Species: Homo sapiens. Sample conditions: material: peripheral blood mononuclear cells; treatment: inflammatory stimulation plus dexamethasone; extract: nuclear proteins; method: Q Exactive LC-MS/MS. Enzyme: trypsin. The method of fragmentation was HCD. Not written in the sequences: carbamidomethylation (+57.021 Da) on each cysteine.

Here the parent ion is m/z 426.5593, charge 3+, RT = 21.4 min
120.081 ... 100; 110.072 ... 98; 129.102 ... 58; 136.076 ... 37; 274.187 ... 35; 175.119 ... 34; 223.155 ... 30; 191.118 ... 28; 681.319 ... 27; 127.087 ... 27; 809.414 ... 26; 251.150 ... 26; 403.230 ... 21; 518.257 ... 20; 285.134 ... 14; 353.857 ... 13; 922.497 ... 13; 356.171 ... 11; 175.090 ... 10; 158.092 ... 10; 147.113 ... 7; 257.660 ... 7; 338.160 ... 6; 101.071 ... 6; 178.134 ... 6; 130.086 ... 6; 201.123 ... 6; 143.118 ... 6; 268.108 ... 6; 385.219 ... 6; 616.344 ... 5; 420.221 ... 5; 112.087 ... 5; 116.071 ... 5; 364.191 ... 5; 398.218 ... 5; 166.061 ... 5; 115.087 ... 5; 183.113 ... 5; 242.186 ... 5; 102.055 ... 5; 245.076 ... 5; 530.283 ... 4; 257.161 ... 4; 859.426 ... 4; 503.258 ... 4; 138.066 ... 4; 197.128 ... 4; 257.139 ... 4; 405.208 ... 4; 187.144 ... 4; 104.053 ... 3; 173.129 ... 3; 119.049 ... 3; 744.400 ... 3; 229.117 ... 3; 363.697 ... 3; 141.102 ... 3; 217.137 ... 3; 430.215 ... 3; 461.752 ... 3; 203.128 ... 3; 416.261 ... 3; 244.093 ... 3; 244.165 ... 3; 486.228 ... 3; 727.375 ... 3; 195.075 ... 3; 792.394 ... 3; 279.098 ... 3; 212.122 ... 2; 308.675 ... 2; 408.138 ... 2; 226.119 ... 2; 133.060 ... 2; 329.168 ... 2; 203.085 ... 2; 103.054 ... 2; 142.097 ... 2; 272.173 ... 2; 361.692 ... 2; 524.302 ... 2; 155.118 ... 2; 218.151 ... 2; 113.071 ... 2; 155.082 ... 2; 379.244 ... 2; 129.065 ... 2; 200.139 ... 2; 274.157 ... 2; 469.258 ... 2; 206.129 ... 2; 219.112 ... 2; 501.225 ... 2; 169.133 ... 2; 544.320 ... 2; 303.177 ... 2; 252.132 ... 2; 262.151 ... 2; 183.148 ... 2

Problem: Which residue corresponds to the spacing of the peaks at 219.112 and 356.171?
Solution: Between the peaks lies a gap of 137.059, matching histidine (H), for which the residue mass is 137.059.

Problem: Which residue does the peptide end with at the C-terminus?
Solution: The residue is arginine (R).

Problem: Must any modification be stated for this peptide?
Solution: No, none.

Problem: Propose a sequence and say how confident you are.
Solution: AFHLKYDEVR [0.99]

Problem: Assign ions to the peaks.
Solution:
- 175.12: y1
- 274.19: y2
- 403.23: y3
- 518.26: y4
- 681.32: y5
- 809.41: y6
- 405.21: y6(2+)
- 922.50: y7
- 461.75: y7(2+)
- 530.28: y8(2+)
- 353.86: y8(3+)
- 219.11: b2
- 356.17: b3
- 469.26: b4
- 158.09: y1-NH3
- 257.16: y2-NH3
- 385.22: y3-H2O
- 501.23: y4-NH3
- 792.39: y6-NH3
- 338.16: b3-H2O
- 191.12: a2
- 201.12: internal EV-CO
- 223.16: internal HL-CO
- 229.12: internal EV
- 242.19: internal LK
- 245.08: internal DE
- 251.15: internal HL
- 257.14: internal FH-CO
- 279.10: internal YD
- 285.13: internal FH
- 379.24: internal HLK
- 398.22: internal FHL
- 408.14: internal YDE
- 102.06: Imm-E
- 110.07: Imm-H
- 112.09: Imm-R-NH3
- 120.08: Imm-F
- 136.08: Imm-Y